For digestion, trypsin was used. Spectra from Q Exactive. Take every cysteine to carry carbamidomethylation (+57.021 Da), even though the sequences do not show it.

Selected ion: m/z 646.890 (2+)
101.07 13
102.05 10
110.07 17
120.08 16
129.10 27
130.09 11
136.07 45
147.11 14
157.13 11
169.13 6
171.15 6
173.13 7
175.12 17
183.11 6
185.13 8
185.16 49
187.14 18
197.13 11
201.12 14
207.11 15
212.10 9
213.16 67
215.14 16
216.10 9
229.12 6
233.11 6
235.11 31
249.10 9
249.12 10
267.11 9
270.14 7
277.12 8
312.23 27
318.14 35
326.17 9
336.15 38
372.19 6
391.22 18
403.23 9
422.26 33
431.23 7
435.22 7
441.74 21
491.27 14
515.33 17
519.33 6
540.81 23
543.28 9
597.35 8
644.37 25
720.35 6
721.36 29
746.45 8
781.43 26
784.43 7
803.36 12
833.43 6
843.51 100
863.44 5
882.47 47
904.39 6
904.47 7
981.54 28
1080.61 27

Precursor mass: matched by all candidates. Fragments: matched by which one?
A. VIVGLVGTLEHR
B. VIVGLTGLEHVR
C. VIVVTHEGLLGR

C fits best. Series b and y, matched ions: 8 for A, 8 for B and 14 for C.

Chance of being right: 0.99
Fragment matches:
- 213.16: b2
- 185.16: a2
- 882.47: y8
- 981.54: y9
- 312.23: b3
- 1080.61: y10
- 781.43: y7
- 644.37: y6
- 540.81: y10 2+
- 441.74: y8 2+
- 391.22: y7 2+
- 515.33: y5
- 110.07: Imm-H
- 175.12: y1
- 491.27: y9 2+
- 102.05: Imm-E
- 597.35: y11 2+